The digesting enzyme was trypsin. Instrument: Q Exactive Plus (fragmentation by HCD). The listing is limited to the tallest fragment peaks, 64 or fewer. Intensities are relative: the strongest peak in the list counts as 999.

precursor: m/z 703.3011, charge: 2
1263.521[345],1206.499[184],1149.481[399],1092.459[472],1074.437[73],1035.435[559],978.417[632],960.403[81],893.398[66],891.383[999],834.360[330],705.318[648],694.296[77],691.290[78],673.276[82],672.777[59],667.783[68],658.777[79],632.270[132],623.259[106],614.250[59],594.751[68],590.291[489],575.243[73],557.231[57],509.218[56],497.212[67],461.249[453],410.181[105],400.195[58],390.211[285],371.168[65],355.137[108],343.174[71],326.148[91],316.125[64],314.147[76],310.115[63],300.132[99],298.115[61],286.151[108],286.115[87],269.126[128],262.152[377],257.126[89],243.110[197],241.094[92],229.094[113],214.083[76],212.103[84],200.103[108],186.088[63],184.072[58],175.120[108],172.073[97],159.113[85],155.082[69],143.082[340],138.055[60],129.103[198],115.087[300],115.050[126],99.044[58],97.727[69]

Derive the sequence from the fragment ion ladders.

Since the precursor at m/z 703.3011 has charge 2+, its neutral mass is 1404.588 Da.

y series, read from the C-terminus, beginning at water plus a proton (19.018):
y1 175.120: +156.102 = R
y2 262.152: +87.032 = S
y3 390.211: +128.059 = Q
y4 461.249: +71.038 = A
y5 590.291: +129.042 = E
y6 705.318: +115.027 = D
y7 834.360: +129.042 = E
y8 891.383: +57.023 = G
y9 978.417: +87.034 = S
y10 1035.435: +57.018 = G
y11 1092.459: +57.024 = G
y12 1149.481: +57.022 = G
y13 1206.499: +57.018 = G
y14 1263.521: +57.022 = G
Difference between MH+ and the last y ion: 142.07 = maybe A + A

The b series goes from the N-terminus, and its starting value is a proton (1.007):
b2 143.082: +142.075 = maybe A + A
b3 200.103: +57.021 = G
b4 257.126: +57.023 = G
b5 314.147: +57.021 = G
b6 371.168: +57.021 = G

Together the steps give [142.075]GGGGGSGEDEAQSR, with each open stretch written as its mass.

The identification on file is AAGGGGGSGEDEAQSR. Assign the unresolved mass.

142.075: AA, 142.074 by calculation
Peptide mass: 1404.587 Da (calculated).

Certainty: very high, 99%
Assigned peaks: y8 = 891.383 | y6 = 705.318 | y9 = 978.417 | y10 = 1035.435 | y5 = 590.291 | y11 = 1092.459 | y4 = 461.249 | y12 = 1149.481 | y2 = 262.152 | y14 = 1263.521 | b2 = 143.082 | y7 = 834.360 | a2 = 115.087 | y3 = 390.211 | internal AGGG = 243.110 | y13 = 1206.499 | y14++ = 632.270 | internal GG = 115.050 | internal GGGG = 229.094 | y1 = 175.120 | b3 = 200.103 | a5 = 286.151 | y14-H2O++ = 623.259 | b7-H2O = 410.181 | internal GGG = 172.073 | b4 = 257.126 | y9-H2O = 960.403 | y15-H2O++ = 658.777 | precursor-H2O++ = 694.296 | b5 = 314.147 | y12++ = 575.243 | a6 = 343.174 | y13-H2O++ = 594.751 | y15++ = 667.783 | b8-H2O = 497.212 | b6 = 371.168 | internal AGG = 186.088 | y10-H2O++ = 509.218